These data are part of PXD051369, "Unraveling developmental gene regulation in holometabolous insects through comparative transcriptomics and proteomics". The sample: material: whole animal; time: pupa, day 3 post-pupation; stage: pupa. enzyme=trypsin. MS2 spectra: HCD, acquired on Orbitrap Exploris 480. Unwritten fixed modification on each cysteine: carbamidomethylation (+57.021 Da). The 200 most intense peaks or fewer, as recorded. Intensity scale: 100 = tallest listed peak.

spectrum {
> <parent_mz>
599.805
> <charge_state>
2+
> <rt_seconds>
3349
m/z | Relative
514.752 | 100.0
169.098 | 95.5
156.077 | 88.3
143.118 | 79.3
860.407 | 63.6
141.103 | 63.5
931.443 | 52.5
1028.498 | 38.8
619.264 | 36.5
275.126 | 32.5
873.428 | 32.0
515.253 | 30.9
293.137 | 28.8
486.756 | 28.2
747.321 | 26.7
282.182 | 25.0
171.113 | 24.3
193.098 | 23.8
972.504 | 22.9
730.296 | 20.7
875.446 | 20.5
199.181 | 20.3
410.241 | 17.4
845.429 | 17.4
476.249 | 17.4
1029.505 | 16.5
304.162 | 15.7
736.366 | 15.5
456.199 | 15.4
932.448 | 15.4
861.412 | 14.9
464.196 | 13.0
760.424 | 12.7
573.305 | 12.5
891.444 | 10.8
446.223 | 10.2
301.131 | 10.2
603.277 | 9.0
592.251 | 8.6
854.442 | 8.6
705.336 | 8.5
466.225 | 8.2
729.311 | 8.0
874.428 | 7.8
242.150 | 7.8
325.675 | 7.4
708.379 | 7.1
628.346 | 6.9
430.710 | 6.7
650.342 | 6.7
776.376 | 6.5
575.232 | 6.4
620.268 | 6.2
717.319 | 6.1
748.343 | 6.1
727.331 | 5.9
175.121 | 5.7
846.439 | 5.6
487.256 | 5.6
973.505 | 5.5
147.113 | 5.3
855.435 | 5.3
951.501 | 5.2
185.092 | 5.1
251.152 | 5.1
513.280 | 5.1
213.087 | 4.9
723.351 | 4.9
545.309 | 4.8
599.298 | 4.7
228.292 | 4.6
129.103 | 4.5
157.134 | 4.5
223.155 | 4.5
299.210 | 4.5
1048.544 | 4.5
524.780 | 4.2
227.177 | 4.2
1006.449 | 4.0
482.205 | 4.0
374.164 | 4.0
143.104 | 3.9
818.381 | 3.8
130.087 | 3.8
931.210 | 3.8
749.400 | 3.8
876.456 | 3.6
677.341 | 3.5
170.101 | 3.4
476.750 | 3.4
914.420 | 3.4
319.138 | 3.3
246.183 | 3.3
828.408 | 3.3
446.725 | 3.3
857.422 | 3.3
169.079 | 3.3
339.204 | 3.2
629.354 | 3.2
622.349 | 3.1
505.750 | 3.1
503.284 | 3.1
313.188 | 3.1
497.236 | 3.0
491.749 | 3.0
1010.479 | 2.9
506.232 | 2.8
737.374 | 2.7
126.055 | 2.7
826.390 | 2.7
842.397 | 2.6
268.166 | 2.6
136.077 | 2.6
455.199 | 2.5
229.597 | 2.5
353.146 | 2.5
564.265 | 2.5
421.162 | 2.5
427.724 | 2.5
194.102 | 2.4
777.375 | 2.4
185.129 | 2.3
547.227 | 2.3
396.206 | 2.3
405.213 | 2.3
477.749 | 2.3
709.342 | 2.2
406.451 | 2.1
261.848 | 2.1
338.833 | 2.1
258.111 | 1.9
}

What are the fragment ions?
136.077 (Imm-Y), 141.103 (int(PA-CO)), 143.118 (a2), 156.077 (y1), 157.134 (int(AL-CO)), 169.098 (int(PA)), 170.101 (int(PA) iso1), 171.113 (b2), 185.129 (int(AL)), 242.150 (int(LQ)), 268.166 (b3), 275.126 (y2-H2O), 282.182 (int(PAL)), 293.137 (y2), 301.131 (int(YH)), 313.188 (int(ALQ)), 339.204 (b4), 374.164 (y5^2), 405.213 (int(LQY)), 410.241 (int(PALQ)), 430.710 (y6^2), 456.199 (y3), 464.196 (int(YYH)), 466.225 (y7^2), 476.249 (int(ALQY)), 514.752 (y8^2), 515.253 (y8^2 iso1), 573.305 (int(PALQY)), 592.251 (int(QYYH)), 619.264 (y4), 620.268 (y4 iso1), 730.296 (y5-NH3), 736.366 (int(PALQYY)), 737.374 (int(PALQYY) iso1), 747.321 (y5), 860.407 (y6), 861.412 (y6 iso1), 914.420 (y7-NH3), 931.443 (y7), 932.448 (y7 iso1), 1028.498 (y8), 1029.505 (y8 iso1)

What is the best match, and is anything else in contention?
AVPALQYYHH [99%]
Looks chimeric with: HIYVHVPPPEPVEQR, charge 3, m/z 599.66; its peaks: 175.121 (y1), 251.152 (b2), 513.280 (b4), 628.346 (y5), 650.342 (b5), 854.442 (y7), 1048.544 (y9)